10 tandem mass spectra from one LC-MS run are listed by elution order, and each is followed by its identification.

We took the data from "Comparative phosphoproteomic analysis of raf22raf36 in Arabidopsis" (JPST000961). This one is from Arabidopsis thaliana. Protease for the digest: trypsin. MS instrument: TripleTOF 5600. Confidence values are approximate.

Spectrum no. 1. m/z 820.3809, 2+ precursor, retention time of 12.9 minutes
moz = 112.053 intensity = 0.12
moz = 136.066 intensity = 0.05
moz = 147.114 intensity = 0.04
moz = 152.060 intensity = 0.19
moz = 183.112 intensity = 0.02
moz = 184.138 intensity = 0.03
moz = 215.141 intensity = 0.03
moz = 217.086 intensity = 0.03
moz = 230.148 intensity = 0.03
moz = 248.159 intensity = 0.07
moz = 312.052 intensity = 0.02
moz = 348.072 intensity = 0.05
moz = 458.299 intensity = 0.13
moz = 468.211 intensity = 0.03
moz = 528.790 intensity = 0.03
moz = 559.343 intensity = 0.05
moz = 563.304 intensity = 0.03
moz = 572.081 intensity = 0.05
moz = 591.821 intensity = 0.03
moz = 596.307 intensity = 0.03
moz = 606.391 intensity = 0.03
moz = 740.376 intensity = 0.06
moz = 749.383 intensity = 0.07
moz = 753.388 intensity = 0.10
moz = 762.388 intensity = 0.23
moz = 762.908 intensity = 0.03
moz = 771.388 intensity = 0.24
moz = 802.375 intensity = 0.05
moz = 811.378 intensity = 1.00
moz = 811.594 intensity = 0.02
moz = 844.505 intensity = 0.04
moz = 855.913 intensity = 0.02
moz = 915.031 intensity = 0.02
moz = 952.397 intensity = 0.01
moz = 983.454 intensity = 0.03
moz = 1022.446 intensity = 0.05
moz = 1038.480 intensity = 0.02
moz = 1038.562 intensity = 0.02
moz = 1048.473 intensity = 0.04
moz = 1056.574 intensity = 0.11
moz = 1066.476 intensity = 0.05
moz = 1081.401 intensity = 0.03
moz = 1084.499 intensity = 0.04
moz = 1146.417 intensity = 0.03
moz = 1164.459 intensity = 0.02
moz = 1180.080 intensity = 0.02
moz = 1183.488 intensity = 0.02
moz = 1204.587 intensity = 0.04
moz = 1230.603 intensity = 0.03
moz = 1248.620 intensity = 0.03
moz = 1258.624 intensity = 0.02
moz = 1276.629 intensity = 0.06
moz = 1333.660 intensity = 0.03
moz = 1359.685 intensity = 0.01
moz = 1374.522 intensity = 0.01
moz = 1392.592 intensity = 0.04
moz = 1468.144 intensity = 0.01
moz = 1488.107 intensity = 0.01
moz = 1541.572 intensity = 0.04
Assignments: 811.378 precursor-H2O 2+, 771.388 precursor-H3PO4 2+, 458.299 y4, 1056.574 y9, 248.159 y2, 559.343 y5, 844.505 y7, 147.114 y1, 1084.499 b10-H3PO4, 1392.592 b12, 528.790 y9 2+, 983.454 b9-H3PO4, 215.141 LT internal, 217.086 b2, 230.148 y2-H2O, 563.304 y10-H3PO4 2+, 1081.401 b9, 1038.562 y9-H2O, 1164.459 b10-H2O
What it could be:
1. ESVTS(ph)PDRETPLTK	fairly confident
Share of listed intensity explained: 53%

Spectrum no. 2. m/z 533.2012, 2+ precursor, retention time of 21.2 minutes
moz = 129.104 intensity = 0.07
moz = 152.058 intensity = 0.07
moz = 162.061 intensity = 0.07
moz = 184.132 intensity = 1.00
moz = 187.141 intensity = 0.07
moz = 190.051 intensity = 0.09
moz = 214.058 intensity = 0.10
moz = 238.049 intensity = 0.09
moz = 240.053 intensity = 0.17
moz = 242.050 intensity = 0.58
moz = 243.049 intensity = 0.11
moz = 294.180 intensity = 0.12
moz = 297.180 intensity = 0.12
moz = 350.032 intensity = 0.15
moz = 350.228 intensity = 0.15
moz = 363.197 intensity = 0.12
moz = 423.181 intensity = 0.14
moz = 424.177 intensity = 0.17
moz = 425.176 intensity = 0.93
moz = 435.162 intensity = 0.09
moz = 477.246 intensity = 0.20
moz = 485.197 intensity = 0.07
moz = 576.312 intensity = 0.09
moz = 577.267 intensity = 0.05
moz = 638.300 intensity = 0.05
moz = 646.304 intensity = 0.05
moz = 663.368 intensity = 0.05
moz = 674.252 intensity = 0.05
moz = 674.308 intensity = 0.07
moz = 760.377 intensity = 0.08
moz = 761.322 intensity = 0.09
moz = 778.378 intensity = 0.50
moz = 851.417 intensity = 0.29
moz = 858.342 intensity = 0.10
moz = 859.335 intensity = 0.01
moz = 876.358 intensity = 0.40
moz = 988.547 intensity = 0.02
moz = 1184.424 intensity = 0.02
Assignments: 778.378 y7-H3PO4, 876.358 y7, 477.246 y4-H3PO4, 363.197 y3-H3PO4, 294.180 y2, 858.342 y7-H2O, 190.051 b1, 576.312 y5-H3PO4, 761.322 y6, 129.104 y1-H2O, 162.061 a1, 674.252 b6-H3PO4, 859.335 y7-NH3
What it could be:
1. (ac)-M(ox)DSVNS(ph)FK	confident
Share of listed intensity explained: 29%

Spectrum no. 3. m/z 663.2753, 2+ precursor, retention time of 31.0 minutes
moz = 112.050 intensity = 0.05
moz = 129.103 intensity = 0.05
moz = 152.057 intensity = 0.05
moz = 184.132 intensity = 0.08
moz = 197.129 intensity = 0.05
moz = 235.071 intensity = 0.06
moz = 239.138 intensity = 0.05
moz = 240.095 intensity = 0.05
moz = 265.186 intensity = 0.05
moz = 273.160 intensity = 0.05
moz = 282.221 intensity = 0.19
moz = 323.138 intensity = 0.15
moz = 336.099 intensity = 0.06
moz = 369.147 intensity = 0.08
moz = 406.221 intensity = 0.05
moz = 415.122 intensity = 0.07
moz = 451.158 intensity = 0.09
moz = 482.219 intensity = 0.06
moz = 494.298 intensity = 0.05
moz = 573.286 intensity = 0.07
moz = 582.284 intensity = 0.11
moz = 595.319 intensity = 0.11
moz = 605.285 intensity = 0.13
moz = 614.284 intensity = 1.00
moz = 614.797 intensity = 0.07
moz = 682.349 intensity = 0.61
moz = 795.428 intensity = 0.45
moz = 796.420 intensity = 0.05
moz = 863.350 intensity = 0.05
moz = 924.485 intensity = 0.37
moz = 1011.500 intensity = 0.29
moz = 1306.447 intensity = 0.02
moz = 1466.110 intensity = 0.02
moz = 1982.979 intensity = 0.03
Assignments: 614.284 precursor-H3PO4 2+, 682.349 y6, 795.428 y7, 924.485 y8, 1011.500 y9, 595.319 y5
What it could be:
1. S(ph)M(ox)SELSTGYVR	confident
Share of listed intensity explained: 60%

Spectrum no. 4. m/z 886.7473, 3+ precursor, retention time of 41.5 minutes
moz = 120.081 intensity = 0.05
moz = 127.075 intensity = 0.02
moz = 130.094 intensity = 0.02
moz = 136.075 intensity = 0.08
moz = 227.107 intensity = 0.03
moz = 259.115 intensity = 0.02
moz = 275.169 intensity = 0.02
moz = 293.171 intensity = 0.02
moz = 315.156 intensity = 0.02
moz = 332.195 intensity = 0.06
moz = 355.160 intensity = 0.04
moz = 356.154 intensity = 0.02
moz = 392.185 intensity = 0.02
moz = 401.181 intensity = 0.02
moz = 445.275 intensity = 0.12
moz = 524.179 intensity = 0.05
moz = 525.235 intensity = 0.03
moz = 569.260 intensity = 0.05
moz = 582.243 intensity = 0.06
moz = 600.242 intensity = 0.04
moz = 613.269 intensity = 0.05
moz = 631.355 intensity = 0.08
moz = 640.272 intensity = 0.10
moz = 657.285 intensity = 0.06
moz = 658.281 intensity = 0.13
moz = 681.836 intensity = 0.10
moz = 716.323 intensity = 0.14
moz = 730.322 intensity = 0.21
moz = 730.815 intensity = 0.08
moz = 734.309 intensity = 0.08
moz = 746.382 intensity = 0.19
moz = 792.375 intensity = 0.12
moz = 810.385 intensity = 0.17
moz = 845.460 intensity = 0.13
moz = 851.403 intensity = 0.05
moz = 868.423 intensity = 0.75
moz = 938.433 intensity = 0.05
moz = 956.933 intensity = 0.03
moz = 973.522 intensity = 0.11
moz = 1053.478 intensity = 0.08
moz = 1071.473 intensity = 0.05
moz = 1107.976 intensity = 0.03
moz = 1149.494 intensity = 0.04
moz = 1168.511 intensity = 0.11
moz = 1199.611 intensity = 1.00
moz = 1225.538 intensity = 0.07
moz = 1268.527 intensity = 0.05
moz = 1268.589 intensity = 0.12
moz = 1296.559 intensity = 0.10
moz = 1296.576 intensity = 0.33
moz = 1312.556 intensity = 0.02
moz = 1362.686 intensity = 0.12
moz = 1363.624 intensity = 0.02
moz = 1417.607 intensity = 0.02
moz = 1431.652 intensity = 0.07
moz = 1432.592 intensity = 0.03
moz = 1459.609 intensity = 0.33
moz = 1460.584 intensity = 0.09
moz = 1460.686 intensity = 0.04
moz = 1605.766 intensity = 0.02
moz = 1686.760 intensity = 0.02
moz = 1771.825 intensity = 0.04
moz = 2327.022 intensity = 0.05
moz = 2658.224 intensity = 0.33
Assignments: 1199.611 y10, 2658.224 precursor, 1459.609 b13, 730.322 b13 2+, 746.382 y6, 845.460 y7, 1362.686 y11, 445.275 y4, 1168.511 b10, 973.522 y8, 681.836 y11 2+, 640.272 b12-NH3 2+, 1296.559 b12, 631.355 y5, 1053.478 b9, 136.075 Y immonium, 1225.538 b11, 332.195 y3, 120.081 F immonium, 613.269 b11 2+, 2327.022 b20, 569.260 PEQVD internal, 355.160 PEQ internal, 956.933 b17 2+, 127.075 b3-H2O 2+, 275.169 y2, 401.181 VDW internal, 1605.766 y14
What it could be:
1. GGRPEFFFDDGAYPEQVDWIGQK	confident
Share of listed intensity explained: 55%

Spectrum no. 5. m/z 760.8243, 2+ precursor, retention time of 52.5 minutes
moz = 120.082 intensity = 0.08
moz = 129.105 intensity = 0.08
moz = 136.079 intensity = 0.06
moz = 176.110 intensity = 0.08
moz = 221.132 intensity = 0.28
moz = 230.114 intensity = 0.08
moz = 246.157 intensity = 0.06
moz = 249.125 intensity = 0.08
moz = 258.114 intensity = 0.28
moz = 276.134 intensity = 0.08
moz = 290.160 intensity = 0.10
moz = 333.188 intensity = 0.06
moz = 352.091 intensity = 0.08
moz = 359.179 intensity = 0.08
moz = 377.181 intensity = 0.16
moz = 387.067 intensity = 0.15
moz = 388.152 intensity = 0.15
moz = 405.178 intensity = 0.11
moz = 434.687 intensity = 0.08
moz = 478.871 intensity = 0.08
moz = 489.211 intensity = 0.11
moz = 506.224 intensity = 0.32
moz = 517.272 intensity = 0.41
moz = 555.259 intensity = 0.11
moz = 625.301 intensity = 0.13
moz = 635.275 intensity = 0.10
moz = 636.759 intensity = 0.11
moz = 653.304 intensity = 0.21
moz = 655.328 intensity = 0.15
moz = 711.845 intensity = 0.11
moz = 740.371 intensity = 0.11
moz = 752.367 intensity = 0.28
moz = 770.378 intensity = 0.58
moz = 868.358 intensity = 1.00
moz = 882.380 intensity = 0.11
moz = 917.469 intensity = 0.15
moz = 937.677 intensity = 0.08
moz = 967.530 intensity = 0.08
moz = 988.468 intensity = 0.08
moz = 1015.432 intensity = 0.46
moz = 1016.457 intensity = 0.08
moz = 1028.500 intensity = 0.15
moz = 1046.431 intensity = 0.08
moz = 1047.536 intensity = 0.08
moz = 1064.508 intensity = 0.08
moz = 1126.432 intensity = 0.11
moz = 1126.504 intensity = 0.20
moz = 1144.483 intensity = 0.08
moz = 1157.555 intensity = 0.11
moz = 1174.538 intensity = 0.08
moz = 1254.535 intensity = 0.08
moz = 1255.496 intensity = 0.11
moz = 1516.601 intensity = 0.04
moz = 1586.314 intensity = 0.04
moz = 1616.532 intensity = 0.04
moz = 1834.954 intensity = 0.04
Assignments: 868.358 y8, 770.378 y8-H3PO4, 1015.432 y9, 517.272 y5, 506.224 b4, 221.132 a2, 653.304 b5, 377.181 b3, 625.301 a5, 405.178 FQE internal, 636.759 y11 2+, 711.845 precursor-H3PO4 2+, 1255.496 y11-NH3, 635.275 b5-H2O, 1144.483 y10, 120.082 F immonium, 249.125 b2, 276.134 FQ internal, 352.091 PSS(ph) internal, 434.687 y8 2+, 1174.538 y11-H3PO4, 1254.535 y11-H2O, 246.157 y2, 333.188 y3
What it could be:
1. TFQEFPSS(ph)PSSAR	fairly confident
2. TFQEFPS(ph)SPSSAR	doubtful
Positional isomers that this scan does not fully resolve.
Share of listed intensity explained: 59%

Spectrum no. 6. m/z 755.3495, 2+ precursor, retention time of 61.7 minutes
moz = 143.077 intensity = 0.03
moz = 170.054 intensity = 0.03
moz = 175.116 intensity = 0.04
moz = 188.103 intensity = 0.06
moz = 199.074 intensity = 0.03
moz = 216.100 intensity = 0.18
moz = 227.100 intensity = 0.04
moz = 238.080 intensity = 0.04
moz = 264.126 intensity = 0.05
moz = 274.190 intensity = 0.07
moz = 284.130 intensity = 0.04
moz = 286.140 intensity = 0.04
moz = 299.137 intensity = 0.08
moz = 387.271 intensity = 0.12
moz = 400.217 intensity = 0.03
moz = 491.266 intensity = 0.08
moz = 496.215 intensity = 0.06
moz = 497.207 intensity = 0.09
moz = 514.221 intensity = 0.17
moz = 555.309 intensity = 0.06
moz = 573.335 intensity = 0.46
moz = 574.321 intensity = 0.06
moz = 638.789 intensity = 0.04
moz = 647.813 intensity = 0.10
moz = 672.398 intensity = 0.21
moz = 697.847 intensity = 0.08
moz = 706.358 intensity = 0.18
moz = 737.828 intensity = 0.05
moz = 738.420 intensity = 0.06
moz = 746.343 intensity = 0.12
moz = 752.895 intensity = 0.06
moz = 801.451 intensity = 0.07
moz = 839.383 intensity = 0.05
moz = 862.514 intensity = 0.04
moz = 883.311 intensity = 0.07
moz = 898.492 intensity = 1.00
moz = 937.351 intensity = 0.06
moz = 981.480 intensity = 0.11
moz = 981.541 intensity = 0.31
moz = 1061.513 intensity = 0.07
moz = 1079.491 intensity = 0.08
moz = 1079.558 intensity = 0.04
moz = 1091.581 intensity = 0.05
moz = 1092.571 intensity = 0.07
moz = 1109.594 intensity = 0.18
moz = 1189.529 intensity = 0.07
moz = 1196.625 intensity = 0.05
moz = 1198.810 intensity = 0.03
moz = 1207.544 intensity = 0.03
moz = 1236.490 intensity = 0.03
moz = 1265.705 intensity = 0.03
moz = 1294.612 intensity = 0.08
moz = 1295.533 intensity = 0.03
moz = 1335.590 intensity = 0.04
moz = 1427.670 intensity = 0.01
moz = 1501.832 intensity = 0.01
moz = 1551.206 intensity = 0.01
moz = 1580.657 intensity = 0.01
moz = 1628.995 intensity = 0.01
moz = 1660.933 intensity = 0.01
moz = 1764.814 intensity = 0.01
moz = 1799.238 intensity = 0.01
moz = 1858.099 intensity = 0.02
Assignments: 898.492 y8, 573.335 y5, 981.541 y9-H3PO4, 672.398 y6, 706.358 precursor-H3PO4 2+, 216.100 b2, 1109.594 y10-H3PO4, 514.221 b5-H3PO4, 746.343 precursor-H2O 2+, 387.271 y3, 647.813 y11 2+, 491.266 y9-H3PO4 2+, 1294.612 y11, 1061.513 y9-H2O, 274.190 y2, 801.451 y7, 188.103 a2, 555.309 y10-H3PO4 2+, 937.351 b8, 839.383 b8-H3PO4, 1196.625 y11-H3PO4, 286.140 EVG internal, 1335.590 b12, 175.116 y1, 638.789 y11-H2O 2+, 199.074 b2-NH3, 1236.490 b11
What it could be:
1. NTSQT(ph)PEVGELVR	confident
Share of listed intensity explained: 71%

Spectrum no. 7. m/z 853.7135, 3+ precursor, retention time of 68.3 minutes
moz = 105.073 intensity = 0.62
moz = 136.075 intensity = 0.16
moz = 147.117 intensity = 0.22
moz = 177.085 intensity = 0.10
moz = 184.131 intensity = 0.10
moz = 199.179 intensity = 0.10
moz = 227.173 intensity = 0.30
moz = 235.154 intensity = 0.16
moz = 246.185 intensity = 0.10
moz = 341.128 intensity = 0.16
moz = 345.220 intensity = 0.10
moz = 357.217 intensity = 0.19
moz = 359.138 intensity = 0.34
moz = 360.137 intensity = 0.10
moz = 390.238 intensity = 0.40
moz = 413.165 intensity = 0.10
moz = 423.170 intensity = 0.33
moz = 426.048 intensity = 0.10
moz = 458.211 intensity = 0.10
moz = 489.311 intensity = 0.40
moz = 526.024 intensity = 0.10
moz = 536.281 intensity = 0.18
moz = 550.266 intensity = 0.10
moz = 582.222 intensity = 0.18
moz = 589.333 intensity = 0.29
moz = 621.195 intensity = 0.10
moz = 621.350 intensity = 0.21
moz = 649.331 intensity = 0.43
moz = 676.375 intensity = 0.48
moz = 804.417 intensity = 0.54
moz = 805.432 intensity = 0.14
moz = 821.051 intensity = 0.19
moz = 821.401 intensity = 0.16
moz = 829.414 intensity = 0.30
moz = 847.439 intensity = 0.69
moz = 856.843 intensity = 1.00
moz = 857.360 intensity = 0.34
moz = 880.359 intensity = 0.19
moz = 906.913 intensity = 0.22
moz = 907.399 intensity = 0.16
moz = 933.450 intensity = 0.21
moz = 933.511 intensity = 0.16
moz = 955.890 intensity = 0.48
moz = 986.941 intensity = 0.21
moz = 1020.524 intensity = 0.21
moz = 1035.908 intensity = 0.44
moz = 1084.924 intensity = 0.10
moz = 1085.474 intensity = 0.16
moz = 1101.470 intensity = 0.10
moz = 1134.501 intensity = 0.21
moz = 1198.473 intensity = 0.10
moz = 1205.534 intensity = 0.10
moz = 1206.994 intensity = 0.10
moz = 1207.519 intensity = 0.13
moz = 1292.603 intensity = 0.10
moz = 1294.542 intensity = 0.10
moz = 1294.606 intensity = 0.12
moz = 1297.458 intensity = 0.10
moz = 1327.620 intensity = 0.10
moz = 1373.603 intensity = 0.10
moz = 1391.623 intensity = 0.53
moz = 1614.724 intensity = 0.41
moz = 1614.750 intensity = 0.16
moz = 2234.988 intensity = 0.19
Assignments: 856.843 y15 2+, 847.439 b7, 804.417 y7, 1391.623 y12, 955.890 y17 2+, 676.375 y6, 1035.908 y18 2+, 649.331 b5, 1614.724 y15-H3PO4, 390.238 b3, 489.311 b4, 359.138 C(cam)PT internal, 423.170 YVC(cam) internal, 829.414 b7-H2O, 227.173 b2, 589.333 y5, 906.913 y17-H3PO4 2+, 986.941 y18-H3PO4 2+, 933.450 y8, 2234.988 y20-H3PO4, 357.217 y3-NH3, 821.051 precursor-H3PO4 3+, 136.075 Y immonium, 341.128 C(cam)PT-H2O internal, 199.179 a2, 246.185 y2, 1327.620 b12-H3PO4, 1373.603 y12-H2O
What it could be:
1. LIYVC(cam)PTPGS(ph)PC(cam)NSEQSSQQVK	fairly confident
Share of listed intensity explained: 63%

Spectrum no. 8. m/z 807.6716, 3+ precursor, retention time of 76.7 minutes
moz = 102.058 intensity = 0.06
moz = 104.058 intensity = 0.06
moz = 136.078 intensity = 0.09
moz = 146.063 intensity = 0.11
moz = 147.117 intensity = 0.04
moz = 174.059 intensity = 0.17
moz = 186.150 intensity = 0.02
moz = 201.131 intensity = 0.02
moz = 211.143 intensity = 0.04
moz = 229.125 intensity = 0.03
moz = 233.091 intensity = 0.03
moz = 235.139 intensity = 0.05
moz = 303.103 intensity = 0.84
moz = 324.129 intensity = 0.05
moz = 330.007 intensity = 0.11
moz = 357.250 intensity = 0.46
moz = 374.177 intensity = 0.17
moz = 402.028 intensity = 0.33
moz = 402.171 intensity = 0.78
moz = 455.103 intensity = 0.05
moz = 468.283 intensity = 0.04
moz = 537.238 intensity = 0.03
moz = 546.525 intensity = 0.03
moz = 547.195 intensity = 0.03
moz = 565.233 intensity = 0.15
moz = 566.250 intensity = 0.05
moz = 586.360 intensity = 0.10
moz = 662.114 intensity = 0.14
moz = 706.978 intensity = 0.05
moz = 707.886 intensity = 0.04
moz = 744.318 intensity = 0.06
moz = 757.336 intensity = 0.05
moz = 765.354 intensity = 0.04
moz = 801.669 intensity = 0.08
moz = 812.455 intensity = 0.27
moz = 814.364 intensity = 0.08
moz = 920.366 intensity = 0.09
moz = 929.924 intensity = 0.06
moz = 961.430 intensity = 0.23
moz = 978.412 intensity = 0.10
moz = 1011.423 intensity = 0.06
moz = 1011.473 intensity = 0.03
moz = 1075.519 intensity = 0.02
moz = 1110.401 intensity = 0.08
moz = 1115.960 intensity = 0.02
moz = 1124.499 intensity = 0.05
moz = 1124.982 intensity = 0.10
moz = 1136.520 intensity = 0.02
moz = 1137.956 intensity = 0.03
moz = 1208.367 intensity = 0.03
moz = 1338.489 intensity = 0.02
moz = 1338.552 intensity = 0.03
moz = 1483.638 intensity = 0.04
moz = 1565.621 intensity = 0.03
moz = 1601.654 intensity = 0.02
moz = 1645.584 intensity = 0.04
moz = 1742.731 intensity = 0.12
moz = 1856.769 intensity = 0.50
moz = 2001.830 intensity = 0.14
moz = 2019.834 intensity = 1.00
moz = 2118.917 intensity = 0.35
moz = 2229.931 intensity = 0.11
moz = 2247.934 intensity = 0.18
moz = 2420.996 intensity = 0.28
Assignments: 2019.834 y16, 303.103 b2, 402.171 b3, 1856.769 y15, 357.250 y3, 2118.917 y17, 2420.996 precursor, 812.455 y7, 961.430 y8-H2O, 2247.934 y18, 174.059 b1, 374.177 a3, 565.233 b4, 2001.830 y16-H2O, 1742.731 y14, 146.063 a1, 2229.931 y18-H2O, 586.360 y5, 136.078 Y immonium, 920.366 y15-NH3 2+, 814.364 y13 2+, 801.669 precursor-H2O 3+, 1124.499 y18 2+, 706.978 y17 3+, 468.283 y4-NH3, 211.143 PI internal, 537.238 a4, 1137.956 b18 2+, 1115.960 y18-NH3 2+
What it could be:
1. (ac)-MEVYNDDTEM(ox)RS(ph)PETQPIK	fairly confident
2. (ac)-MEVYNDDT(ph)EM(ox)RSPETQPIK	doubtful
Positional isomers that this scan does not fully resolve.
Share of listed intensity explained: 77% | Source protein: Zinc finger BED domain-containing protein DAYSLEEPER (HAT, Q9M2N5)

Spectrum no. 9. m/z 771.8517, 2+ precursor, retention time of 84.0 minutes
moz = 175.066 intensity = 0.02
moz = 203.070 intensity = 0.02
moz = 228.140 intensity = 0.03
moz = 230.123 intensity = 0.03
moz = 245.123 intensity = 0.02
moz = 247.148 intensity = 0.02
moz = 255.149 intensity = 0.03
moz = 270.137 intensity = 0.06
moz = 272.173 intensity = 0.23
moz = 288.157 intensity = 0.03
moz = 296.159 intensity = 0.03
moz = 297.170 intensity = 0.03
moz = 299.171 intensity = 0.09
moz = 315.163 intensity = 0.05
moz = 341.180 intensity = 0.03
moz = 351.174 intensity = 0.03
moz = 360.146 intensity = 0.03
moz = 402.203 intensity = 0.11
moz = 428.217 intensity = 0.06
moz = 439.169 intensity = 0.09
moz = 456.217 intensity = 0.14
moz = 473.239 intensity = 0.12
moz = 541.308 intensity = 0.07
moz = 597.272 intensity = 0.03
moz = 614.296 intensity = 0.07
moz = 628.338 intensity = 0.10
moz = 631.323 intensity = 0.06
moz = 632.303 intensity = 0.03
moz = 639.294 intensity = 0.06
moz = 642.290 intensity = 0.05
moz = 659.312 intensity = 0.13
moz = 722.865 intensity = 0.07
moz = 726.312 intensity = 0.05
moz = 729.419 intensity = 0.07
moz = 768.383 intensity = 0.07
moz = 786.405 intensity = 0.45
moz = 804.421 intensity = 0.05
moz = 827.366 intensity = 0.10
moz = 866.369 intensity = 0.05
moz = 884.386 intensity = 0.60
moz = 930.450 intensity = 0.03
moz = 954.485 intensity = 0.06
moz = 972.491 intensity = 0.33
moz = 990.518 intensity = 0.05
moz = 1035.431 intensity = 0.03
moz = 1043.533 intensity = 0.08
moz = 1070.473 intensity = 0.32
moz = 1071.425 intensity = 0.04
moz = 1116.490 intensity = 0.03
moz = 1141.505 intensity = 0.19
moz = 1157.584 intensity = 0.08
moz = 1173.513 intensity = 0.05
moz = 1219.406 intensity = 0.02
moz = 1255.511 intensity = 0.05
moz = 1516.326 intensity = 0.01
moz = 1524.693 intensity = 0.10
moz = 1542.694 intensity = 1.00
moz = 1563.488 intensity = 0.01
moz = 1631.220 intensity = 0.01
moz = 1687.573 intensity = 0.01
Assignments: 1542.694 precursor, 884.386 y8, 786.405 y8-H3PO4, 972.491 y9-H3PO4, 1070.473 y9, 272.173 y2, 1141.505 y10, 456.217 b5-NH3, 659.312 b6, 473.239 b5, 402.203 b4, 827.366 y7, 628.338 y6-H3PO4, 439.169 y3, 299.171 LNA internal, 1043.533 y10-H3PO4, 1157.584 y11-H3PO4, 722.865 precursor-H3PO4 2+, 541.308 y5-H3PO4, 631.323 a6, 639.294 y5, 866.369 y8-H2O, 642.290 b6-NH3, 726.312 y6, 255.149 y2-NH3, 288.157 b3
What it could be:
1. SSLNAWGTSSLS(ph)PR	confident
Share of listed intensity explained: 78%

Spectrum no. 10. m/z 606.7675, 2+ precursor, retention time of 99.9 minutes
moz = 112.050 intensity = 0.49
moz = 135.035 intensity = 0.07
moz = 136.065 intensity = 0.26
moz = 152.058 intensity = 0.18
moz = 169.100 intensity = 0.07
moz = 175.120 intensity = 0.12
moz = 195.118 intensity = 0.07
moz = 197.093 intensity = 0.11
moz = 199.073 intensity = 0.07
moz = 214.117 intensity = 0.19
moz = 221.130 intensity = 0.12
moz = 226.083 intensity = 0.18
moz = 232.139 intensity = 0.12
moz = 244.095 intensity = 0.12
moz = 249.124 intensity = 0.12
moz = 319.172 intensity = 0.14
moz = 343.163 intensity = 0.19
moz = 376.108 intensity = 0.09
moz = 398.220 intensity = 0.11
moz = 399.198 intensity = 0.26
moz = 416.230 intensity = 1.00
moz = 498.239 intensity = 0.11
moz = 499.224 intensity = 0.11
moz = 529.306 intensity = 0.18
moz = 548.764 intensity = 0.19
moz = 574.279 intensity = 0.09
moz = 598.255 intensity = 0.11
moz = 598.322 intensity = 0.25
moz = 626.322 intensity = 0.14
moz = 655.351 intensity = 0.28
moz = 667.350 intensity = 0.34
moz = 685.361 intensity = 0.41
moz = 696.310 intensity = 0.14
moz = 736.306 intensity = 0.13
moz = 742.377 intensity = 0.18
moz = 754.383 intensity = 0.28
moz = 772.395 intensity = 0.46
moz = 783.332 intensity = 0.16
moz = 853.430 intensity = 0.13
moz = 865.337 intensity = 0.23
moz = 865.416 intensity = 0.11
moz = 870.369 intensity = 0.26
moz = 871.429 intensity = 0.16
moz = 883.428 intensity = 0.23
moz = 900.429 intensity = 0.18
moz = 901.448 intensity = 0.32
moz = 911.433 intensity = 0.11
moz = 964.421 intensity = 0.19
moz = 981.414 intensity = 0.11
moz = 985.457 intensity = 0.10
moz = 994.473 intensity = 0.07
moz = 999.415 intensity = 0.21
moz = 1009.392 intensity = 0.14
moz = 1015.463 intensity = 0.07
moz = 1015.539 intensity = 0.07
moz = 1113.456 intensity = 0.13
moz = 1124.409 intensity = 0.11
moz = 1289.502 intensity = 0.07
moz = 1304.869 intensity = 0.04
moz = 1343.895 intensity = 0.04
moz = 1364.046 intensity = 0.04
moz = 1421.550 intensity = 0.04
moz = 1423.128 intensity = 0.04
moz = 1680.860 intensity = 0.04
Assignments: 416.230 y4, 772.395 y8-H3PO4, 685.361 y7-H3PO4, 901.448 y9-H3PO4, 399.198 y4-NH3, 870.369 y8, 598.322 y6-H3PO4, 999.415 y9, 214.117 b2, 343.163 b3, 226.083 NE-H2O internal, 529.306 y5, 783.332 y7, 319.172 y3, 696.310 y6, 1113.456 y10, 175.120 y1, 244.095 NE internal, 981.414 y9-H2O, 197.093 b2-NH3, 398.220 y4-H2O, 499.224 b5-H2O, 598.255 precursor-NH3 2+, 1015.463 y10-H3PO4
What it could be:
1. VNESSS(ph)LPGSR	confident
Share of listed intensity explained: 49%